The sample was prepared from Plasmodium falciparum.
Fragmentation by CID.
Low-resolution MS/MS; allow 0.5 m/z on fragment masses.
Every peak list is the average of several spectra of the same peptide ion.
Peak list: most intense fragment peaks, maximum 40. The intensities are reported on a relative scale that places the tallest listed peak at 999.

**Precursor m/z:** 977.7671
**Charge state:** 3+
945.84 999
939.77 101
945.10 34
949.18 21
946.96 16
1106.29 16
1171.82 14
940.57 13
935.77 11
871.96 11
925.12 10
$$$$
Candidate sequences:
- [+42.0106]-SDHEMYDNIDAGAS[+79.9663]QTYPVQAGAIKK 15%
- [+42.0106]-SDHEMYDNIDAGASQT[+79.9663]YPVQAGAIKK 10%
- [+42.0106]-S[+79.9663]DHEMYDNIDAGASQTYPVQAGAIKK 10%
- [+42.0106]-SDHEMYDNIDAGASQTY[+79.9663]PVQAGAIKK 10%
Peak labels for the first candidate: 945.10 parent-H3PO4+++